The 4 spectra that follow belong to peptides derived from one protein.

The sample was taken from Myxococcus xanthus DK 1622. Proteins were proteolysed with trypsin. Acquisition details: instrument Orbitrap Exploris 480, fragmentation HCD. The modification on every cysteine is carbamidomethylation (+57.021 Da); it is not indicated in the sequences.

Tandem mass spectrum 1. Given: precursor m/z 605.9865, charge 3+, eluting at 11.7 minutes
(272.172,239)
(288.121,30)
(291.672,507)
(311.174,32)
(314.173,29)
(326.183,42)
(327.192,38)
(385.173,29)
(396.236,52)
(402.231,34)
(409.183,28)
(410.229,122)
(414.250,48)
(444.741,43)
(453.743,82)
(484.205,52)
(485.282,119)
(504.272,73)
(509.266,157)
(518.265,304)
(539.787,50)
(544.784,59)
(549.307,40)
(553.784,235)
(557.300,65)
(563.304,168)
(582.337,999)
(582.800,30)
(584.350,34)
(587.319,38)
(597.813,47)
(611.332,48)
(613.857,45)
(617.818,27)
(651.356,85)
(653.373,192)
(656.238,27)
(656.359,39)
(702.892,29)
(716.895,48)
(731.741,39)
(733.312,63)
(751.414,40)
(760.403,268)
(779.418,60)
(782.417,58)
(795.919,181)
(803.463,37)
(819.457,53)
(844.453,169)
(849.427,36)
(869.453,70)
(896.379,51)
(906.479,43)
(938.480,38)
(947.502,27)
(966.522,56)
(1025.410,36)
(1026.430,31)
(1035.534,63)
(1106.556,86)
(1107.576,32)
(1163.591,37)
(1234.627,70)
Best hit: GAPASARPAPASEAPAARPA
P(correct): 99%
Alternative assignments: none close
Peak assignments:
288.12 → internal ASE
291.67 → y6(2+)
311.17 → internal APAA
326.18 → y3-17
327.19 → y7(2+)
385.17 → internal PASE
396.24 → y4-18
414.25 → y4
485.28 → y5
509.27 → b12-17(2+)
563.30 → y18(3+)
582.34 → y6
611.33 → b7
617.82 → b14(2+)
653.37 → y7
716.90 → y15(2+)
760.40 → y16(2+)
779.42 → b9
782.42 → y8
795.92 → y17(2+)
844.45 → y18(2+)
869.45 → y9
947.50 → b11
1163.59 → b13
1234.63 → b14

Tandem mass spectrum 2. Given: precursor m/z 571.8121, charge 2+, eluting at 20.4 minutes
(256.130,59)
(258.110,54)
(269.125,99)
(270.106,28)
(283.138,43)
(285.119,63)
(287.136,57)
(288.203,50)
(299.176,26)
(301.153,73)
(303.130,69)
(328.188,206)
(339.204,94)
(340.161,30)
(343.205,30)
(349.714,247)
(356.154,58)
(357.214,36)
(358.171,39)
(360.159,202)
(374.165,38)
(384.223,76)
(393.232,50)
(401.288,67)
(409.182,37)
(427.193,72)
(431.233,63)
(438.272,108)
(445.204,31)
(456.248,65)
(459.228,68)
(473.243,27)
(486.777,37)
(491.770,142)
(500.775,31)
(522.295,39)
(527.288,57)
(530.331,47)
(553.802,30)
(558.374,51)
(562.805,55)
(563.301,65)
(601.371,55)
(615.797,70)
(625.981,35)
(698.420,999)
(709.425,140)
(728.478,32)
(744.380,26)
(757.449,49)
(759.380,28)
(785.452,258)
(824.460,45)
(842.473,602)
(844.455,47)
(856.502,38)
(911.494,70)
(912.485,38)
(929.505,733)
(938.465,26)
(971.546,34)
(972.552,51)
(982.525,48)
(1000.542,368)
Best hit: AAASGSPAELLR
P(correct): 99%
Alternative assignments: none close
Peak assignments:
256.13 → internal SPA
283.14 → b4-18
287.14 → internal AASG
288.20 → y2
301.15 → b4
303.13 → internal ASGS
340.16 → b5-18
349.71 → y6(2+)
358.17 → b5
384.22 → y7-18(2+)
393.23 → y7(2+)
401.29 → y3
427.19 → b6-18
445.20 → b6
456.25 → y9-18(2+)
491.77 → y10-18(2+)
500.78 → y10(2+)
527.29 → y11-18(2+)
530.33 → y4
562.81 → prec-18(2+)
563.30 → prec-17(2+)
601.37 → y5
698.42 → y6
785.45 → y7
824.46 → y8-18
842.47 → y8
911.49 → y9-18
912.49 → y9-17
929.51 → y9
982.53 → y10-18
1000.54 → y10

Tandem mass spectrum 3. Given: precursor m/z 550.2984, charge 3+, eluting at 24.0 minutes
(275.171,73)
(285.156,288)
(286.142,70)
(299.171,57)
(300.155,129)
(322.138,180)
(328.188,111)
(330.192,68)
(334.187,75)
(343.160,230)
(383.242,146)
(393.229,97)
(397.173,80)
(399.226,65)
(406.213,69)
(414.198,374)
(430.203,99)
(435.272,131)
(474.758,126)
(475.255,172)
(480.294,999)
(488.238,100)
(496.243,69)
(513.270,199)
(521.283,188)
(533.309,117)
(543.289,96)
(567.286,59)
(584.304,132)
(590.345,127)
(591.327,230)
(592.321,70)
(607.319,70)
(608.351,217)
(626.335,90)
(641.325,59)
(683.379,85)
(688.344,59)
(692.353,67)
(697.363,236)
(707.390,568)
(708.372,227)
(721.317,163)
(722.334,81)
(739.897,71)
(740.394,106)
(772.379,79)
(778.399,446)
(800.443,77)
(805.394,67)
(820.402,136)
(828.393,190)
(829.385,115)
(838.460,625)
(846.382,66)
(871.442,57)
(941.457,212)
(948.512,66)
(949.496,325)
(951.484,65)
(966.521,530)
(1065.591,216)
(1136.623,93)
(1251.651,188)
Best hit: AVNLDAVQMVQPHVK
P(correct): 99%
Alternative assignments: none close
Peak assignments:
285.16 → b3
286.14 → internal DAV
299.17 → internal AVQ
300.16 → internal LDA
334.19 → internal PHV
343.16 → internal NLD
383.24 → y3
399.23 → internal LDAV
414.20 → internal NLDA
475.26 → y8-17(2+)
480.29 → y4
496.24 → b5-17
513.27 → b5
567.29 → b6-17
584.30 → b6
591.33 → y5-17
608.35 → y5
626.34 → y11(2+)
683.38 → b7
739.90 → y13(2+)
740.39 → y13(2+)+i
838.46 → y7
949.50 → y8-17
966.52 → y8
1065.59 → y9
1136.62 → y10
1251.65 → y11

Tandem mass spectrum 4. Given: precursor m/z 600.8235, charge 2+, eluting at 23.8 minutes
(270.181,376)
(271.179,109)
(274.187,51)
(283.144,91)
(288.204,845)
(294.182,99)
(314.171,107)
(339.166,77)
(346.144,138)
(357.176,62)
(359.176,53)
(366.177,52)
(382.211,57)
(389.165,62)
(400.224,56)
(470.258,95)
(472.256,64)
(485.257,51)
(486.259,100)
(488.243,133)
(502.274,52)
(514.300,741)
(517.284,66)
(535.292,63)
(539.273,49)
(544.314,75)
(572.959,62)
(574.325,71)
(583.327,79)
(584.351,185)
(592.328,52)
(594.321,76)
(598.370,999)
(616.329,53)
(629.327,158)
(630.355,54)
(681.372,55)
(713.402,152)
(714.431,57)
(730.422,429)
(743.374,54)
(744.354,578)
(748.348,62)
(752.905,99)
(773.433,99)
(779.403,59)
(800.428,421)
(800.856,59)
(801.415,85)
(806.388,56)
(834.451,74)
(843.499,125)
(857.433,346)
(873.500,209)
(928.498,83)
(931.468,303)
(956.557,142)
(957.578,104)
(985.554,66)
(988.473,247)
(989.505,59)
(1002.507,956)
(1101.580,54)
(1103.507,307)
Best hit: VVAMSDPLNVR
P(correct): 99%
Alternative assignments: none close
Peak assignments:
270.18 → b3
274.19 → y2
598.37 → y5
713.40 → y6
800.43 → y7
931.47 → y8
1002.51 → y9
1101.58 → y10

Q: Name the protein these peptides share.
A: General secretion pathway protein E, N-terminal domain protein (MXAN_4667, Q1D3E0).

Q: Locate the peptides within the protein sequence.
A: AVNLDAVQMVQPHVK (62-76), VVAMSDPLNVR (102-112), GAPASARPAPASEAPAARPA (184-203), AAASGSPAELLR (203-214).

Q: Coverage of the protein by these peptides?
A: Residue count: 57 covered of 251 total (23%).